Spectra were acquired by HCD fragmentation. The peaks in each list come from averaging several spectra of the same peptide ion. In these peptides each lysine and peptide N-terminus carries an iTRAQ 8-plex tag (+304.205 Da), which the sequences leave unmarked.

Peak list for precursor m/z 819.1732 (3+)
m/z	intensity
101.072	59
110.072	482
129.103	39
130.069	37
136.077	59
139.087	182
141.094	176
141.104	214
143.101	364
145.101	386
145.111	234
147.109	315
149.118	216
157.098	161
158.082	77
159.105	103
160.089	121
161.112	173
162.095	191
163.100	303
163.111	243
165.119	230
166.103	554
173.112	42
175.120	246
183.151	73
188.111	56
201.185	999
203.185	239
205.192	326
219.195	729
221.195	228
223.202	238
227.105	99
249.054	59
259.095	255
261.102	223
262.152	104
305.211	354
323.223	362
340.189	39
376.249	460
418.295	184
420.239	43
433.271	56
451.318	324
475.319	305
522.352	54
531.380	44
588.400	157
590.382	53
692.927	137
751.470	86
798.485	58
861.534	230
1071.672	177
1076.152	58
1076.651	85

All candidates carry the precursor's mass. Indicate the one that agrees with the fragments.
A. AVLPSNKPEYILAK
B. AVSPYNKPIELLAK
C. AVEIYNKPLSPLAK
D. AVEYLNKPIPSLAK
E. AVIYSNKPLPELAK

Final answer: E, AVIYSNKPLPELAK.

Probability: 0.99
Peaks accounted for:
mz,ion
451.318,y1
522.352,y2
861.534,y5
1071.672,y7
376.249,b1
475.319,b2
588.400,b3
751.470,b4
692.927,b7++
136.077,imm(Y)
305.211,intact tag